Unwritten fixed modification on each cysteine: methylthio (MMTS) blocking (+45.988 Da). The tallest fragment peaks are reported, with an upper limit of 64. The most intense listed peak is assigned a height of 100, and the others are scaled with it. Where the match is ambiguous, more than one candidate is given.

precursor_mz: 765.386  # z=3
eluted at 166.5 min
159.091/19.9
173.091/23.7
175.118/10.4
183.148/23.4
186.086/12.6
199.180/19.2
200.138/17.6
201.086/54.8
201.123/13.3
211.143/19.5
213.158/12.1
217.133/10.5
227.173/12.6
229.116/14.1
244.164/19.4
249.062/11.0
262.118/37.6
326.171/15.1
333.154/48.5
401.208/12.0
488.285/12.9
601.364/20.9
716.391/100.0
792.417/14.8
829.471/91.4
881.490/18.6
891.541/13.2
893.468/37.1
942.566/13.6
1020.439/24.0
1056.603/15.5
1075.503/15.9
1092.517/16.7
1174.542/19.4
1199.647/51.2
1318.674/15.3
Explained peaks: 159.091 W immonium; 186.086 internal NA; 199.180 internal LI-28; 201.123 internal LD-28; 227.173 internal LI; 229.116 internal LD; 262.118 b2; 333.154 b3; 488.285 y4; 601.364 y5; 716.391 y6; 829.471 y7; 942.566 y8; 1020.439 b9; 1056.603 y9
Candidate peptides:
1. FNALDTDWGFANLIDLNNLK	fairly high
Modified residues: none
Backbone bonds with an ion: 9 of 19
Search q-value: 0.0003
Protein's organism: Saccharomyces cerevisiae
Order not fixed by the main ion series: F1-N2, L4-G9, F10-A11, N17-K20

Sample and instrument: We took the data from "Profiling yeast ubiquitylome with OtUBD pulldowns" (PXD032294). The sample is from Saccharomyces cerevisiae. Recorded for this sample: material: whole cell lysate, affinity pulldown eluate; medium: YPD; time: mid-exponential phase. The protease used was trypsin. Source instrument: Q Exactive.